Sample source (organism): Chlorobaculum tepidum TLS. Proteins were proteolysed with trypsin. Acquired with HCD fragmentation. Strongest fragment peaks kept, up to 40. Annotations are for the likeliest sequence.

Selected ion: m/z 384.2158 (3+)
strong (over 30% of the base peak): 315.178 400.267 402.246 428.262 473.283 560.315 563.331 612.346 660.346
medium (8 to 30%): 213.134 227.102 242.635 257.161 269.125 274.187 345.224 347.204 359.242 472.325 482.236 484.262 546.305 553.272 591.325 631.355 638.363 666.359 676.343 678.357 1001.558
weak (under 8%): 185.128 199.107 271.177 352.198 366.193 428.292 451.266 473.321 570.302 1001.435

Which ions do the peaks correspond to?
y2-17 at 257.161, y2 at 274.187, b3 at 315.178, y3 at 345.224, b7-18^2 at 366.193, a4 at 400.267, y4 at 402.246, b4 at 428.262, y5 at 473.283, y6 at 560.315, a5 at 563.331, b5 at 591.325, b6-18 at 660.346, b6 at 678.357

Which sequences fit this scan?
RTGIYSAGAVR (almost certain)

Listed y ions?
y2, y3, y4, y5 and y6.

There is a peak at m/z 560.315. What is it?
What appears at m/z 560.315 is y6, namely the last 6 residues (SAGAVR), charge 1+.

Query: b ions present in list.
b3, b4, b5 and b6.

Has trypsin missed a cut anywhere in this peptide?
1 found, after R1.